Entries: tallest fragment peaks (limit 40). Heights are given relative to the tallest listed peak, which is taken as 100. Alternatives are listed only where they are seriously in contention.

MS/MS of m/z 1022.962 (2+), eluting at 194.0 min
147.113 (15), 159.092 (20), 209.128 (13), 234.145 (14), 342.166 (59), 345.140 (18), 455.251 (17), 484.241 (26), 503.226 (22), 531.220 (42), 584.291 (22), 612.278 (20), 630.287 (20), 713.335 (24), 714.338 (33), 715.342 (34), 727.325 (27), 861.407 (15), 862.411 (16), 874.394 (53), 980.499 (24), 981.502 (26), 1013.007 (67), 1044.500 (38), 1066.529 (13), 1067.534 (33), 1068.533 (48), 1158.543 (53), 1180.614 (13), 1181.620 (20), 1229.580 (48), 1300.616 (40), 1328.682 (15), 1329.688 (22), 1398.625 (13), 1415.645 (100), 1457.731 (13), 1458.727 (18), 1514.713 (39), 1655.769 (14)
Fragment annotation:
147.113: y1
234.145: y2
484.241: y4
727.325: y6
874.394: y7
1044.500: y9
1158.543: y10
1229.580: y11
1300.616: y12
1415.645: y13
1514.713: y14
345.140: b4
531.220: b5
630.287: b6
1398.625: y13-17
612.278: b6-18
503.226: a5
159.092: immonium W
Likeliest peptide: GTADWVDAANGIFNESYSK (almost certain, 99%)
Modifications: none
Elemental formula: C90H129N23O32
Theoretical neutral mass: 2043.9174 Da
Matched intensity: 52%
Backbone bonds with an ion: 12 of 18
Protein match: Protein tudor (tud, P25823)
Location: 1732-1750
Species: Drosophila melanogaster
Residues whose order the peaks leave open: G1-D4, G11-I12, N14-E15, S16-Y17

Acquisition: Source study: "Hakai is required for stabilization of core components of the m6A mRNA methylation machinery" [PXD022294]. This one is from Drosophila melanogaster. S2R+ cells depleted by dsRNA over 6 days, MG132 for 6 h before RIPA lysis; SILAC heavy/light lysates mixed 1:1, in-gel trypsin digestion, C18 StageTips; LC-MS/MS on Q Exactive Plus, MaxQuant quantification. Proteins were digested with trypsin. Instrument used: Q Exactive Plus. Fragmentation used: HCD.